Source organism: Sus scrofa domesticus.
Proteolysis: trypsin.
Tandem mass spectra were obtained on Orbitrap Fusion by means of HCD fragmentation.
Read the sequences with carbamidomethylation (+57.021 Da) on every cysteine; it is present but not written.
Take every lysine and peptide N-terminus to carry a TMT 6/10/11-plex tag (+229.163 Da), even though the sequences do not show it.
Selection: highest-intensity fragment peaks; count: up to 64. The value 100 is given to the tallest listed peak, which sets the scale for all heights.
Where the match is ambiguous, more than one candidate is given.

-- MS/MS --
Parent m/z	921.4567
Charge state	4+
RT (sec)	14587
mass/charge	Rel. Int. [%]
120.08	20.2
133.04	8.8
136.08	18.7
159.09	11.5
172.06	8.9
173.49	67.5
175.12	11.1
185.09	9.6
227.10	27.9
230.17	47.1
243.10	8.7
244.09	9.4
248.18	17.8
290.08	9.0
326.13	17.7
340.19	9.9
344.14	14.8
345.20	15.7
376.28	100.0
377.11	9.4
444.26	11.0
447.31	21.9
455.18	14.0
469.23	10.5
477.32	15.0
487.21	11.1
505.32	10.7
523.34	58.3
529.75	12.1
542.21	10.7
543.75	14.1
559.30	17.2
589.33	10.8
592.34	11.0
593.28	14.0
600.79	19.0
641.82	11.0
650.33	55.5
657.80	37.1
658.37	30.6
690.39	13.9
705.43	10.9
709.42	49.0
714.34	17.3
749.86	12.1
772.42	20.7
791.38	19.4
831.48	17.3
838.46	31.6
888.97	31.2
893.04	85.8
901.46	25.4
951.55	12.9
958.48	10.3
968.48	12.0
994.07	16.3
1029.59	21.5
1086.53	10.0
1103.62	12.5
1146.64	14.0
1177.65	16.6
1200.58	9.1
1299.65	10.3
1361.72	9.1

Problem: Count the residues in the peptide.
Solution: 28 residues long.

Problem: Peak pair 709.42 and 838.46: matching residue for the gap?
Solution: The interval measures 129.04 and matches glutamate (E), residue mass 129.04.

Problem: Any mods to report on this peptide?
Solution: Negative.

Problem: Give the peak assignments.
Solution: y1 +K at 376.28, y2 +F at 523.34, y3 +W at 709.42, y4 +E at 838.46, y5 +I at 951.55, y7 +PE at 1177.65, y7^2 at 589.33, y9 +PS at 1361.72, b3 +SQN at 559.30, b4 +V at 658.37, b5 +N at 772.42, b6 +E at 901.46, b7 +G at 958.48, b8 +Q at 1086.53, b9 +N at 1200.58, b10 +V at 1299.65, internal PEI at 340.19, internal SCE at 377.11, internal PEIE at 469.23, imm F at 120.08, imm C(cam) at 133.04, imm W at 159.09, intact tag at 230.17

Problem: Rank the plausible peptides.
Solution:
* SQNVNEGQNVLFSCEISGEPSPEIEWFK | 99%

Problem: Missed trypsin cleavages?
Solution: None.

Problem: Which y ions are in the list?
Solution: y1, y2, y3, y4, y5, y7 and y9.

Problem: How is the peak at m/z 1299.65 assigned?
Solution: m/z 1299.65, ion b10, the first 10 residues (SQNVNEGQNV), charge 1+.

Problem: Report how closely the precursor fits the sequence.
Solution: m/z calculated: 921.4579. Resulting error: -1.4 ppm.